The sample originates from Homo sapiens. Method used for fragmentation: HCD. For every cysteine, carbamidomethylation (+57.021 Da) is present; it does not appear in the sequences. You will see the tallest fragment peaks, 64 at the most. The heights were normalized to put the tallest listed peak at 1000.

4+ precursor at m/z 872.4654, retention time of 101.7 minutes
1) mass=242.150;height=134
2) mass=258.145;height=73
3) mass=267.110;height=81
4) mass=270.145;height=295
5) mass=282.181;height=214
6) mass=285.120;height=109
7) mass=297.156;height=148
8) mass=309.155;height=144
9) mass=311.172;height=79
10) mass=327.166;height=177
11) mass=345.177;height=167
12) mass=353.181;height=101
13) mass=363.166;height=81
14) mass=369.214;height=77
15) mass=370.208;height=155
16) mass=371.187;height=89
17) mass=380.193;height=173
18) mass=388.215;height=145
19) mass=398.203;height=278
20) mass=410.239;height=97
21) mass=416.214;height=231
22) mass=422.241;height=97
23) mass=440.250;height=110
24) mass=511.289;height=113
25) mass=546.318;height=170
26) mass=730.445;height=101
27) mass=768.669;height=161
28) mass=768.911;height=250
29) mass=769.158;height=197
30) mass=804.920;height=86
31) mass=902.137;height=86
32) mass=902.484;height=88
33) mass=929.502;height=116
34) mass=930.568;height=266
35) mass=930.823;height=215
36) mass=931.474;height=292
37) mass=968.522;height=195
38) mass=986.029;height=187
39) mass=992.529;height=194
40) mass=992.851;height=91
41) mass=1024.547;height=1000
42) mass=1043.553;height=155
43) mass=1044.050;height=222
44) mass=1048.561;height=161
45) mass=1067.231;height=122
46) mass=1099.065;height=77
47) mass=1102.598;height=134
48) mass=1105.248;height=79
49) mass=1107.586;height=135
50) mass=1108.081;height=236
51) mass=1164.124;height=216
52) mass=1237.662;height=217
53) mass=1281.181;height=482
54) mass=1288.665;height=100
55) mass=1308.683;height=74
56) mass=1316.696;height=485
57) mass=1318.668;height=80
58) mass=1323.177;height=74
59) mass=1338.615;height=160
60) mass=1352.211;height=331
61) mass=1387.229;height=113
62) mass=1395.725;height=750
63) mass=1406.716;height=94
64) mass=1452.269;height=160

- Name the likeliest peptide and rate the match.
  1. SSLGAPAISAASFLQDLIHRYGEGDSLTLQQLK 99%

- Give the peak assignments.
  242.150 = int LQ, 258.145 = int SLG, 270.145 = b3-H2O, 282.181 = int PAI, 297.156 = int GAPA, 327.166 = b4-H2O, 345.177 = b4, 369.214 = int PAIS, 370.208 = int LQQ, 398.203 = b5-H2O, 416.214 = b5, 440.250 = int PAISA, 511.289 = int PAISAA, 730.445 = y6, 929.502 = y16^2+, 930.568 = y8, 930.823 = y25^3+, 968.522 = y26^3+, 986.029 = y17^2+, 1024.547 = y28^3+, 1043.553 = y18^2+, 1044.050 = y18^2+ isotope, 1067.231 = y30^3+, 1099.065 = y19-NH3^2+, 1102.598 = y10, 1107.586 = y19^2+, 1108.081 = y19^2+ isotope, 1164.124 = y20^2+, 1237.662 = y21^2+, 1281.181 = y22^2+, 1288.665 = y12, 1316.696 = y23^2+, 1352.211 = y24^2+, 1387.229 = y25-NH3^2+, 1395.725 = y25^2+, 1452.269 = y26^2+

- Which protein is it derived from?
  Metal cation symporter ZIP14 (SLC39A14, Q15043), residues 31 to 63.

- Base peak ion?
  What appears at m/z 1024.547 is y28^3+, namely the last 28 residues (PAISAASFLQDLIHRYGEGDSLTLQQLK), charge 3+.

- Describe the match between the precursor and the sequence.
  The mass error is +4.9 ppm, as the calculated m/z is 872.4611.